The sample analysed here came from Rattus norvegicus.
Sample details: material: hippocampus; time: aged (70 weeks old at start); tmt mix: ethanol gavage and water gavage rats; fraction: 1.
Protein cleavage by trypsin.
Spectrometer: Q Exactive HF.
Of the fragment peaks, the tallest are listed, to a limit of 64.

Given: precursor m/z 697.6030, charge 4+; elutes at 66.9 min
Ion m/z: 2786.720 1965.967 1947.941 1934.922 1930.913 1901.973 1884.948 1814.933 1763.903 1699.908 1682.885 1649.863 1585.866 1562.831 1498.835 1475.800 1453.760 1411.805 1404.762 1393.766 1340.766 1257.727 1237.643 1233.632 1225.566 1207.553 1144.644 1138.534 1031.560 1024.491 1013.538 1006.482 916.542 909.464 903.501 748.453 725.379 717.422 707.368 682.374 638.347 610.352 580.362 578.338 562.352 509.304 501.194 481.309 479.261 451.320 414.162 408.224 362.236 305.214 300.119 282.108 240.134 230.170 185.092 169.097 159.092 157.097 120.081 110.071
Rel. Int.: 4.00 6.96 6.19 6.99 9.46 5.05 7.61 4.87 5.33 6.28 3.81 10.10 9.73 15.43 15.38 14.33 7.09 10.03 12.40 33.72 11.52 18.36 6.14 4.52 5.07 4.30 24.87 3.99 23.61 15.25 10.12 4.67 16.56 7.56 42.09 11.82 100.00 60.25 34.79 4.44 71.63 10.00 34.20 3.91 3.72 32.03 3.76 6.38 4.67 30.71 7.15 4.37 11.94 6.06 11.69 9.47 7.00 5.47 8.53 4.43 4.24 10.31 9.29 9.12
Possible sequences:
  [TMTpro]-GFESPSDNSSAM[Oxidation]LLQWHEK[TMTpro] (confident)
Theoretical neutral mass: 2786.3831 Da | Precursor mass error: -0.1 ppm | Intensity explained: 83%
Explained peaks: imm. H at 110.071 | imm. F at 120.081 | int(SP-CO) at 157.097 | imm. W at 159.092 | int(SP) at 185.092 | int(PSD-H2O) at 282.108 | int(PSD) at 300.119 | whole tag at 305.214 | b1+ at 362.236 | int(PSDN) at 414.162 | y1+ at 451.320 | a2+ at 481.309 | int(PSDNS) at 501.194 | b2+ at 509.304 | y2-H2O+ at 562.352 | y2+ at 580.362 | a3+ at 610.352 | b3+ at 638.347 | b4-H2O+ at 707.368 | y3+ at 717.422 | b4+ at 725.379 | y4+ at 903.501 | b6+ at 909.464 | b7-H2O+ at 1006.482 | b7+ at 1024.491 | y5+ at 1031.560 | b8+ at 1138.534 | y6+ at 1144.644 | b9-H2O+ at 1207.553 | b9+ at 1225.566 | y7+ at 1257.727 | y8-CH4SO+ at 1340.766 | y8+ at 1404.762 | y9-CH4SO+ at 1411.805 | y9+ at 1475.800 | y10-CH4SO+ at 1498.835 | y10+ at 1562.831 | y11-CH4SO+ at 1585.866 | y11+ at 1649.863 | y12-CH4SO+ at 1699.908 | y12+ at 1763.903 | y13-CH4SO+ at 1814.933 | y14-CH4SO+ at 1901.973 | y14-H2O+ at 1947.941 | y14+ at 1965.967